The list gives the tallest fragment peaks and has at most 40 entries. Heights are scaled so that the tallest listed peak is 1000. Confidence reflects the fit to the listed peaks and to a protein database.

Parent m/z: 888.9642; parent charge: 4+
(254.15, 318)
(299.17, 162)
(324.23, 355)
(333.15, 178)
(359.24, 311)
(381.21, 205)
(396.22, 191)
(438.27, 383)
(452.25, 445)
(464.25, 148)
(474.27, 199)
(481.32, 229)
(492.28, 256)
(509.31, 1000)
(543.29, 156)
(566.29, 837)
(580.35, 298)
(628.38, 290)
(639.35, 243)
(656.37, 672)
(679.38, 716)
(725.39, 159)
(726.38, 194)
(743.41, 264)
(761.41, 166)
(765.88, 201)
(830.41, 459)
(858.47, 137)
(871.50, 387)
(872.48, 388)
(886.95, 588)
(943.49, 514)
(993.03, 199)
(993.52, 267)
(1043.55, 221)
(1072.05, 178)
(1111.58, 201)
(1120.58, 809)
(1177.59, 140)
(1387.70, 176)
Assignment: SIPGVLNVFSGQNPGTVLIEC[Carbamidomethyl]VLGQDLRDDIAR (fairly confident, 90%)
Modified residues: carbamidomethylation on C21 | Monoisotopic mass: 3551.8406 Da | Matched intensity: 39% | Cleavages seen: 12 of 32 | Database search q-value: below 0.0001 | Observed mass: 3551.828 Da
Interpreted peaks: 254.15 = internal PGV, 299.17 = internal LGQ, 359.24 = y3, 474.27 = y4, 580.35 = internal PGVLNV, 765.88 = y13++, 830.41 = y14++, 858.47 = y7, 886.95 = y15++, 943.49 = y16++, 993.03 = y17++, 993.52 = y17++ M+1, 1043.55 = y18++, 1072.05 = y19++, 1111.58 = y20-H2O++, 1120.58 = y20++, 1177.59 = y21++

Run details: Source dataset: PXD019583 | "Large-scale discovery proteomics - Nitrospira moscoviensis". Species sampled: Nitrospira moscoviensis. Sample conditions: run type: fraction series; strain: M-1; genome: NZ_CP011801.1; material: cells; medium: NOB mineral salts medium with nitrite; setting: membrane bioreactor, steady state; extract: soluble protein fraction, high pH reversed-phase fractionated; fraction: high pH fraction 8. Proteins were digested with trypsin. Recorded on Q Exactive.